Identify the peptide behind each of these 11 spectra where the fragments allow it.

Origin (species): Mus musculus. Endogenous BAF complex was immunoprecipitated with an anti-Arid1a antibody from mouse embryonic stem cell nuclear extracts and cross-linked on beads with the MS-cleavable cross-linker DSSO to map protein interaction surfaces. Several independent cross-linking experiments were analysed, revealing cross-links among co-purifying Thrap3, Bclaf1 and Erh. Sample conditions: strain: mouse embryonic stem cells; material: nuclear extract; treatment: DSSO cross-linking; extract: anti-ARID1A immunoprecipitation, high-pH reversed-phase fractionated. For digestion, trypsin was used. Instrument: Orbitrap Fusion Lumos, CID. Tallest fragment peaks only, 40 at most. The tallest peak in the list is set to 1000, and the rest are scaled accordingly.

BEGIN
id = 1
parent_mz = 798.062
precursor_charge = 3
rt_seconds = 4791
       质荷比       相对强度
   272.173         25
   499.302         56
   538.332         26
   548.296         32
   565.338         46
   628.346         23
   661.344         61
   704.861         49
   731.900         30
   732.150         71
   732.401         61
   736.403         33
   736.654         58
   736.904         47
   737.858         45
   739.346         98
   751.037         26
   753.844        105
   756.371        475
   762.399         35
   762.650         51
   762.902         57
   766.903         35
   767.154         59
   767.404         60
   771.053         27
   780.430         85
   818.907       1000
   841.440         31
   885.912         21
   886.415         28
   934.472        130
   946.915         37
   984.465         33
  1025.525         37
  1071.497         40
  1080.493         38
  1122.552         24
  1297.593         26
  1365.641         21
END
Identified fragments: {"y2": 272.173, "y9^2": 548.296, "y5": 628.346, "y11^2": 661.344, "y12^2": 704.861, "b7-NH3": 739.346, "b7": 756.371, "y14^2": 818.907, "b9": 984.465, "b10": 1071.497, "b12": 1297.593}
Interpretation: LAPSSNWPMSPEPQEILQDPR
P(correct): 0.90
Modified residues: none
Matched intensity: 57%
Bonds covered: 6 of 20
Protein's organism: Mus musculus

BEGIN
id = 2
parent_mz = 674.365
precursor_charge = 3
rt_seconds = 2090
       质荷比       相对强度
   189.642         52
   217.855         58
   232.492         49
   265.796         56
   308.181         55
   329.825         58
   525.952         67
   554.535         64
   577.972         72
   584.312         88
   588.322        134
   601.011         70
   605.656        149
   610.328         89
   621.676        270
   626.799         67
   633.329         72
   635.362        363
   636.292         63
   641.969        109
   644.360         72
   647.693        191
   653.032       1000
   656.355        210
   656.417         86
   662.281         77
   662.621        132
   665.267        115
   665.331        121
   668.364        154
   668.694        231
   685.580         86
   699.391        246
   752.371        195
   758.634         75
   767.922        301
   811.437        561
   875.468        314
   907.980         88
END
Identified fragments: {"b11^2": 588.322, "y17^3": 621.676, "y12^2": 635.362, "precursor-CH4SO^3": 653.032, "precursor-H2O^3": 668.364, "precursor-NH3^3": 668.694, "y13^2": 699.391, "b7": 752.371, "y14^2": 767.922, "y15^2": 811.437, "y16^2": 875.468}
Interpretation: SALQSHQPVARPVAM[+15.9949]GLSR
P(correct): 0.90
Modified residues: oxidation on M15
Matched intensity: 60%
Bonds covered: 7 of 18
Protein's organism: Mus musculus

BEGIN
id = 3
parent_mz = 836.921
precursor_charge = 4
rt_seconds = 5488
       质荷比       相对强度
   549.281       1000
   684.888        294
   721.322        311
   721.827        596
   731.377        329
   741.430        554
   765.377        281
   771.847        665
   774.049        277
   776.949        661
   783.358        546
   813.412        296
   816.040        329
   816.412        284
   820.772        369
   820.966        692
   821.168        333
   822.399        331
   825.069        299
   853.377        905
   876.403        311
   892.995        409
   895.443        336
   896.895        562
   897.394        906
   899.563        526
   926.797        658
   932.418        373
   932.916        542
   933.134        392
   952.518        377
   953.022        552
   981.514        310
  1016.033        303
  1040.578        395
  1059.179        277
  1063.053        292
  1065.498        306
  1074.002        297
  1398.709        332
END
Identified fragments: {"y4": 549.281, "b13^2": 684.888, "y12^2": 721.322, "b14^2": 741.430, "y13^2": 771.847, "b15^2": 776.949, "y14^2": 853.377, "b17-H2O^2": 892.995, "y15^2": 896.895, "y15^2 M+1": 897.394, "y16^2": 932.418, "y16^2 M+1": 932.916, "b18^2": 952.518, "b18^2 M+1": 953.022, "b9-NH3": 981.514, "y19-NH3^2": 1065.498, "y19^2": 1074.002, "b26^2": 1398.709}
Interpretation: FRELPAGINSIVAIASYTGYNQEDSVIM[+15.9949]NR
P(correct): 0.90
Modified residues: oxidation on M28
Matched intensity: 53%
Bonds covered: 8 of 29
Protein's organism: Mus musculus

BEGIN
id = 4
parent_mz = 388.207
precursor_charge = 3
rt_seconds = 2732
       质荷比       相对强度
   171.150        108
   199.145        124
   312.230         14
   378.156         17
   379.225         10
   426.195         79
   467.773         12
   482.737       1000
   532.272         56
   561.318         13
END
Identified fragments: {"a2": 171.150, "b2": 199.145, "b3": 312.230, "y7^2": 426.195, "y8^2": 482.737, "y9^2": 532.272}
Interpretation: VVLGGDHYFR
P(correct): 0.90
Modified residues: none
Matched intensity: 96%
Bonds covered: 3 of 9
Protein's organism: Mus musculus

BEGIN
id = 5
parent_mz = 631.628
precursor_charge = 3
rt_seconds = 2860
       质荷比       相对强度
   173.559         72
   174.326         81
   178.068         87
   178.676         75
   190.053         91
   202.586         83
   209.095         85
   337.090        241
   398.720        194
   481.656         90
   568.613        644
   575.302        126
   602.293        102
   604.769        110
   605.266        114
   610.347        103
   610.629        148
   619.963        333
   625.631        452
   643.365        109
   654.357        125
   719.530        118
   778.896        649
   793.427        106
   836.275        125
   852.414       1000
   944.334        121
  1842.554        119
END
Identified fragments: {"b1": 190.053, "b2": 337.090, "y8^2": 398.720, "y17^3": 568.613, "y16^2": 778.896, "y17^2": 852.414}
Interpretation: [+42.0106]-M[+15.9949]M[+15.9949]PGETHPAAPGPADLAR
P(correct): 0.60

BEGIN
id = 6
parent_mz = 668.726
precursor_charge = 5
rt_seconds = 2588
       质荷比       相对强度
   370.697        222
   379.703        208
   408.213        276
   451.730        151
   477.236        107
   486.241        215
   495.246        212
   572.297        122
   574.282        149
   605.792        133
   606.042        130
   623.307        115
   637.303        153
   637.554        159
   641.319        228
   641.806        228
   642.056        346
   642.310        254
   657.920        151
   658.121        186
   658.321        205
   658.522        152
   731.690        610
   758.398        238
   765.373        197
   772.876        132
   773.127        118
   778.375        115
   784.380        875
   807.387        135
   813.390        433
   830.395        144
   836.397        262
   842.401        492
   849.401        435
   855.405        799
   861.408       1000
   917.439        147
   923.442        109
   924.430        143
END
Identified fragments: {"b7-H2O^2": 370.697, "b7^2": 379.703, "b8^2": 408.213, "b9^2": 451.730, "b10-H2O^2": 486.241, "b10^2": 495.246, "b5": 572.297, "b12^2": 574.282, "b6-H2O": 641.319, "y18^3": 731.690, "b7": 758.398, "y19^3": 765.373, "y20^3": 784.380, "y21^3": 813.390, "y22^3": 842.401, "y23^3": 861.408, "y25^3": 923.442}
Interpretation: HPHSLSVGSSGTPLQRPQRPQEGDWDAEDR
P(correct): 0.60

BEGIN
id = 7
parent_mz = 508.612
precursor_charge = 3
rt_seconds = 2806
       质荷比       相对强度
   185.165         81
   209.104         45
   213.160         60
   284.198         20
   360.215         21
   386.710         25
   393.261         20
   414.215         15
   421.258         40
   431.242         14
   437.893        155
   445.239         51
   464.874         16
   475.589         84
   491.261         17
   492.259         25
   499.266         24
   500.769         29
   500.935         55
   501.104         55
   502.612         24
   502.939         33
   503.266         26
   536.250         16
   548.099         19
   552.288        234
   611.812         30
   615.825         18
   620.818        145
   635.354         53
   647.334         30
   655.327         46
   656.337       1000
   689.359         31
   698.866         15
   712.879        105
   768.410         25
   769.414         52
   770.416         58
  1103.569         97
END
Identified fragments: {"a2": 185.165, "int(AH)": 209.104, "b2": 213.160, "b3": 284.198, "y6^2": 386.710, "a4": 393.261, "y10^3": 414.215, "b4": 421.258, "y11^3": 437.893, "b8^2": 445.239, "y12^3": 475.589, "precursor-H2O^3": 502.612, "precursor-NH3^3": 502.939, "y9^2": 552.288, "y10-H2O^2": 611.812, "b11^2": 615.825, "y10^2": 620.818, "y5": 635.354, "y11-H2O^2": 647.334, "y11^2": 656.337, "b12^2": 689.359, "y12^2": 712.879, "y9": 1103.569}
Interpretation: VIAHPSFHNINFK
P(correct): 0.99
Modified residues: none
Matched intensity: 82%
Bonds covered: 8 of 12

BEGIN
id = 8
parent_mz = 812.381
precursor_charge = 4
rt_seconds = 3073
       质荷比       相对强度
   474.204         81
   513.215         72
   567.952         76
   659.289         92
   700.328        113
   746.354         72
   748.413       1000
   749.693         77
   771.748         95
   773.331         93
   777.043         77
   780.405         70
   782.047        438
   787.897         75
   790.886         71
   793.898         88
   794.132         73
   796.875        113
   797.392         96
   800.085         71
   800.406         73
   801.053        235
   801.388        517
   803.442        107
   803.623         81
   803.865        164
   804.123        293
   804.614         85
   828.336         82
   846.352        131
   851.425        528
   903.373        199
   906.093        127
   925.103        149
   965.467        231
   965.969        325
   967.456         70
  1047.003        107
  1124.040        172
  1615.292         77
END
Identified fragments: {"b4": 474.204, "b5-H2O": 513.215, "y16^3": 567.952, "y22^3": 749.693, "y23^3": 782.047, "y15-H2O^2": 793.898, "y24^3": 801.053, "y24^3 M+1": 801.388, "b8-H2O": 828.336, "b8": 846.352, "y16^2": 851.425, "b9": 903.373, "y27^3": 906.093, "y28^3": 925.103, "y19^2": 965.467, "y19^2 M+1": 965.969, "y20^2": 1047.003, "y22^2": 1124.040}
Interpretation: M[+15.9949]TPQGPSMGPPGYGGNPSVRPGLAQSGM[+15.9949]DQSR
P(correct): 0.90
Modified residues: oxidation on M1 and oxidation on M28
Matched intensity: 54%
Bonds covered: 8 of 31
Protein's organism: Mus musculus

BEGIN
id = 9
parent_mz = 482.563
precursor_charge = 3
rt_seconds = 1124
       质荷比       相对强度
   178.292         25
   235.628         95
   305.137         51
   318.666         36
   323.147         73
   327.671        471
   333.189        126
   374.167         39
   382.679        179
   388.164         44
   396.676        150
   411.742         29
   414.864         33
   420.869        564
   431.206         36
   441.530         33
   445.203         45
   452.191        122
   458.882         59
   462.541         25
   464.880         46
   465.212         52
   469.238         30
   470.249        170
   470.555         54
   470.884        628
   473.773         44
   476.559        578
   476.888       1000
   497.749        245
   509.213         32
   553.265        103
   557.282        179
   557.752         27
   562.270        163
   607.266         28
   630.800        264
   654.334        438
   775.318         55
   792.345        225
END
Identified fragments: {"y4^2": 235.628, "b3-H2O": 305.137, "y6-H2O^2": 318.666, "b3": 323.147, "y6^2": 327.671, "y3": 333.189, "b7-NH3^2": 388.164, "b7^2": 396.676, "y11^3": 420.869, "b8^2": 445.203, "b4": 452.191, "y12^3": 458.882, "y8^2": 469.238, "y4": 470.249, "precursor-H2O^3": 476.559, "precursor-NH3^3": 476.888, "y9^2": 497.749, "b5": 509.213, "y10-H2O^2": 553.265, "y5": 557.282, "y10^2": 562.270, "y11^2": 630.800, "y6": 654.334, "b7-NH3": 775.318, "b7": 792.345}
Interpretation: ANHEGPWPSHGTR
P(correct): 0.99
Modified residues: none
Matched intensity: 81%
Bonds covered: 9 of 12
Protein's organism: Mus musculus

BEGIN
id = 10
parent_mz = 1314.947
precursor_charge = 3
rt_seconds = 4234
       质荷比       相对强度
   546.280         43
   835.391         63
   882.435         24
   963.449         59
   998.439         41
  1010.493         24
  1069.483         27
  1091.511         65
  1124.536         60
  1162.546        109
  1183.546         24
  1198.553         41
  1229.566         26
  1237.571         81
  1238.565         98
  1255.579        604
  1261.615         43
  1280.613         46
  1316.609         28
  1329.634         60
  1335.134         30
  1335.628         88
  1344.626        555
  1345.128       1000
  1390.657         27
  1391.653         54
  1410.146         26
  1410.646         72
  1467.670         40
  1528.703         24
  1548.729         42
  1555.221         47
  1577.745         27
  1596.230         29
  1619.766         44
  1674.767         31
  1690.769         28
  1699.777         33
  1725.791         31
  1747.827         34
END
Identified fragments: {"y4": 546.280, "y7": 835.391, "b10": 882.435, "y8": 963.449, "b11": 1010.493, "y9": 1091.511, "b12": 1124.536, "y10": 1162.546, "y22^2": 1183.546, "b13-H2O": 1237.571, "b13-H2O M+1": 1238.565, "b13": 1255.579, "y11": 1261.615, "y25-H2O^2": 1335.628, "y25^2": 1344.626, "y25^2 M+1": 1345.128, "y12": 1390.657, "y26^2": 1410.146, "y26^2 M+1": 1410.646, "y14": 1548.729, "b16": 1577.745, "y15": 1619.766, "y16": 1747.827}
Interpretation: VSAPPGSSAQQNMPPQM[+15.9949]M[+15.9949]GGPIQASAEVAQQGTMWQGR
P(correct): 0.90
Modified residues: oxidation on M17 and oxidation on M18
Matched intensity: 84%
Bonds covered: 15 of 37
Protein's organism: Mus musculus

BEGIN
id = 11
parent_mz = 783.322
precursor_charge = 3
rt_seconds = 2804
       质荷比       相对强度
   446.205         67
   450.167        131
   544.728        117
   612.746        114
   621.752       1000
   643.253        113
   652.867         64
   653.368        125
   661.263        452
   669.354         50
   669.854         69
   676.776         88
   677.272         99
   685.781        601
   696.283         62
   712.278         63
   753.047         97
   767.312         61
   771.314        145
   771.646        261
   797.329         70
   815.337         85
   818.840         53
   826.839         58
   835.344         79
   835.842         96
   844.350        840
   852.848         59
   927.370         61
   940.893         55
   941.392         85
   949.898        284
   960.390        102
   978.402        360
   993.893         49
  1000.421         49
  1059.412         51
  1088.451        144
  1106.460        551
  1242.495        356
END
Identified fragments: {"int(PGYQ)": 446.205, "b4": 450.167, "y11-H2O^2": 612.746, "y11^2": 621.752, "b6-H2O": 643.253, "b6": 661.263, "y12-H2O^2": 676.776, "y12-NH3^2": 677.272, "y12^2": 685.781, "y6": 712.278, "y13^2": 767.312, "b8-H2O": 797.329, "b8": 815.337, "y15-H2O^2": 835.344, "y15-NH3^2": 835.842, "y15^2": 844.350, "y8": 927.370, "y17-H2O^2": 940.893, "y17-NH3^2": 941.392, "y17^2": 949.898, "b9-H2O": 960.390, "b9": 978.402, "y18^2": 1000.421, "b10-H2O": 1088.451, "b10": 1106.460, "y11": 1242.495}
Interpretation: NSM[+15.9949]TPNPGYQPSMNTSDM[+15.9949]MGR
P(correct): 0.40
Lower-ranked matches: NSM[+15.9949]TPNPGYQPSMNTSDMM[+15.9949]GR (confidence 0.30); NSM[+15.9949]TPNPGYQPSM[+15.9949]NTSDMMGR (confidence 0.20)
Protein's organism: Mus musculus